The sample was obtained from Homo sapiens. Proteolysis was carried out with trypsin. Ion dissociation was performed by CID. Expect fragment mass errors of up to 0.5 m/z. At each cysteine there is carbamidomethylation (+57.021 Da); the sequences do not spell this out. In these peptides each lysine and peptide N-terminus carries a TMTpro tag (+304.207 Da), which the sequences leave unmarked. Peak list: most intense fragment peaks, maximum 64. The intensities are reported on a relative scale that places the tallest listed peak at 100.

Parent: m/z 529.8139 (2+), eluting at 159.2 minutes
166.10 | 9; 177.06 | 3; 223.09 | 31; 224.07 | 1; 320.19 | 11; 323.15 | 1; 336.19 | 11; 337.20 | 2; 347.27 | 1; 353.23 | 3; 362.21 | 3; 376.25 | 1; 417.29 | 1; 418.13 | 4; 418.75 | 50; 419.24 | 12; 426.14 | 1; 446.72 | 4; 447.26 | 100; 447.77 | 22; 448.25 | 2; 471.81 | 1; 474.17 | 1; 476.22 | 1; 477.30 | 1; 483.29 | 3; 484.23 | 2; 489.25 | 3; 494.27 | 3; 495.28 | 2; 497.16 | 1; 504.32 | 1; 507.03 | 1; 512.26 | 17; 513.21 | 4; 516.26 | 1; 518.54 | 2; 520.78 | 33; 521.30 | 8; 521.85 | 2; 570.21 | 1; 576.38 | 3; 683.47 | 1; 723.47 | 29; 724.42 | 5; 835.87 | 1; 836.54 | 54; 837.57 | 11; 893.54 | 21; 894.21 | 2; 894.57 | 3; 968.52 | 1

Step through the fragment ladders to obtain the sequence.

The precursor m/z of 529.8139 at charge 2+ translates to a neutral mass of 1057.613 Da.

y ions in order from the C-terminus, measured from water plus a proton (19.018):
y1 166.10: +147.08 = F
y2 223.09: +56.99 = G
y3 336.19: +113.10 = L/I
y4 483.29: +147.10 = F
Taking the last y ion from MH+ leaves 575.33 = a gap (could be D + R, after taking off the terminal +304.21, in either order)

b series, read from the N-terminus, starting from a proton (1.007):
b2 489.25: +488.24 = a gap (could be A + L/I, or P + S, after taking off the terminal +304.21, in either order)
b3 576.38: +87.13 = S
b4 723.47: +147.09 = F
b5 836.54: +113.07 = L/I
b6 893.54: +57.00 = G
From the final b ion to the whole peptide (MH+ minus water): 147.07 = F

That gives {488.24}SFLGF; these steps do not settle the rest. Leu and Ile weigh the same, so both are written L.

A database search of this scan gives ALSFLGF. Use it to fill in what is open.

488.24 Da is (tmtpro)-AL, whose residues add up to 488.328.
Its calculated mass is 1057.613 Da, and the precursor gives 1057.613.

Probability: 99%
Fragment ions: 166.10 y1 | 223.09 y2 | 336.19 y3 | 483.29 y4 | 489.25 b2 | 576.38 b3 | 723.47 b4 | 836.54 b5 | 893.54 b6 | 520.78 precursor-H2O++ | 724.42 b4 13C | 837.57 b5 13C